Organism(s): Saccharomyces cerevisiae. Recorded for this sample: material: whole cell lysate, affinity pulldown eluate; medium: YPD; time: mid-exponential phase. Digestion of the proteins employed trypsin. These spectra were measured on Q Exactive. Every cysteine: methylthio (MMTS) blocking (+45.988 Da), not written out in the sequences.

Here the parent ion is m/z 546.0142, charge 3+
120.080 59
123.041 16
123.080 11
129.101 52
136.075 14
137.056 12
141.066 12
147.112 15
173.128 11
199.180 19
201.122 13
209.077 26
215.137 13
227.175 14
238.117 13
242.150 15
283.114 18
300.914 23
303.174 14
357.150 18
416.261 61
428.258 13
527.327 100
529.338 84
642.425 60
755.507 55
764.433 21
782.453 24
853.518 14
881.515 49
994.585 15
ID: RASLVPGTVLILLAGR [confident, 99%]
Calculated monoisotopic mass: 1635.0196 Da
Explained intensity: 66%
Backbone bonds with an ion: 8 of 15
Specificity: one end was not made by the enzyme
Order not shown by the fragments: R1-L4, P6-T8, A14-R16
Peak annotations: 173.128 (internal SL-CO); 199.180 (internal LI-CO); 201.122 (internal SL); 227.175 (internal LI); 242.150 (internal LAG); 303.174 (y3); 416.261 (y4); 428.258 (b4); 527.327 (b5); 529.338 (y5); 642.425 (y6); 755.507 (y7); 764.433 (b8-H2O); 782.453 (b8); 853.518 (a9); 881.515 (b9); 994.585 (b10)